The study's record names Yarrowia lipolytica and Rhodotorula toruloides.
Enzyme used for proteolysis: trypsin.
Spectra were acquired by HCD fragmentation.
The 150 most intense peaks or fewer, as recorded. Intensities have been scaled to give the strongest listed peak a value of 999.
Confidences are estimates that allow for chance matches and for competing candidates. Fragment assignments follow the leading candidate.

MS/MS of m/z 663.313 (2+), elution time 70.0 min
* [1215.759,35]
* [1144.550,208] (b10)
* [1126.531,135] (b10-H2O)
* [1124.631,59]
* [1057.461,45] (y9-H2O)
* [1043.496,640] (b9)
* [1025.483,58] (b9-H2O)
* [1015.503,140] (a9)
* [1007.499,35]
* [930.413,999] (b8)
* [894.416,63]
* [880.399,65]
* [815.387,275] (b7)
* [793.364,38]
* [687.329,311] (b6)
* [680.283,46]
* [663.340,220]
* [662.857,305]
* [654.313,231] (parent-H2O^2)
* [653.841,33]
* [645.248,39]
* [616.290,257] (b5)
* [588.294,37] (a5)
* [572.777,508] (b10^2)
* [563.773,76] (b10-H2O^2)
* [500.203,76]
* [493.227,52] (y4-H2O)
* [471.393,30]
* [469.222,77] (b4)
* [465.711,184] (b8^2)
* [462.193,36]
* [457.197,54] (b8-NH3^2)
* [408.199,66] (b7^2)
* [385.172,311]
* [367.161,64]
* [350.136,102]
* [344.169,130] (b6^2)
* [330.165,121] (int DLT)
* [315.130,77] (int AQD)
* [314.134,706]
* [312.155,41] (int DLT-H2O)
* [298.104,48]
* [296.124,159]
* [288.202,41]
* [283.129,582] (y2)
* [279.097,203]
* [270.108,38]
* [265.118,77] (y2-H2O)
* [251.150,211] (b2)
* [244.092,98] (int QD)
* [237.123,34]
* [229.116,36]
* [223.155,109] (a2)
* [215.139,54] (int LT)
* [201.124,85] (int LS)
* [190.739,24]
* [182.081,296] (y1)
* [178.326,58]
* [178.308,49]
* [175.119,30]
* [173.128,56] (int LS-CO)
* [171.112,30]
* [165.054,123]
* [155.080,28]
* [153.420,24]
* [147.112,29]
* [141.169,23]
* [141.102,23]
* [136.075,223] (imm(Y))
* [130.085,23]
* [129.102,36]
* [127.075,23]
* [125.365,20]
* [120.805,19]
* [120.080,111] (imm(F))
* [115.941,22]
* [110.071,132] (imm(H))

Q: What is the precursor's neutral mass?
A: The expression (m/z − 1.00728) × 2 evaluates to 1324.611 Da.

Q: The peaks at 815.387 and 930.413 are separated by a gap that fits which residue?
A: Delta = 115.026; match: aspartate (D) (residue mass 115.027).

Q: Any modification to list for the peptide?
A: No reportable modification.

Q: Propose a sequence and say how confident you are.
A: HLSMFAQDLTY
Confidence: confident, 99%
Close rivals: none close